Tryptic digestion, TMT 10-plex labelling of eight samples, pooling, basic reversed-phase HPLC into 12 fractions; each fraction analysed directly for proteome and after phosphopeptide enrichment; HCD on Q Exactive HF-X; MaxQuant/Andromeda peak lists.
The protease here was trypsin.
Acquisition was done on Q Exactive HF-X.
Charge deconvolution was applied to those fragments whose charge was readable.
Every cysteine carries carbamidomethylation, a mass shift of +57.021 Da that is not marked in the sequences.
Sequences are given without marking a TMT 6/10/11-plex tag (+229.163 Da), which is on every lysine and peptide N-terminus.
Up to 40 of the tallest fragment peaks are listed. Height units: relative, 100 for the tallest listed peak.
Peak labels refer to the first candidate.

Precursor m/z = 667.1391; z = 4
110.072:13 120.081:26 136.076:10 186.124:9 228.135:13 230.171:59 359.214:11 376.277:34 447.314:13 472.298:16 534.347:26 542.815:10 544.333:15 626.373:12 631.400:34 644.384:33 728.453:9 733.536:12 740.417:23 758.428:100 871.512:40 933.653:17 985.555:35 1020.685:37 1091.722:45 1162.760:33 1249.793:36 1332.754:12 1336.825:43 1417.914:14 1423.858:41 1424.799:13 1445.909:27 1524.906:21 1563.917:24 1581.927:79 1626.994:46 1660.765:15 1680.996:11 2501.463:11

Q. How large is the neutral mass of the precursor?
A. Applying (m/z − 1.00728) × 4 yields 2664.527 Da.

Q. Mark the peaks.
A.
- y1, 376.277
- y2, 733.536
- y4, 933.653
- y5, 1020.685
- y6, 1091.722
- y7, 1162.760
- y8, 1249.793
- y9, 1336.825
- y10, 1423.858
- y11, 1524.906
- y12, 1581.927
- y13, 1680.996
- b1, 359.214
- b2, 472.298
- b4, 644.384
- b5, 758.428
- b6, 871.512
- b7, 985.555
- y12-H2O, 1563.917
- b4-H2O, 626.373
- b5-H2O, 740.417
- internal NL, 228.135
- tag ion, 230.171

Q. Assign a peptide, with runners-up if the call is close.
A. ELATNLNVGTSSSAASSLKK (almost certain, 99%)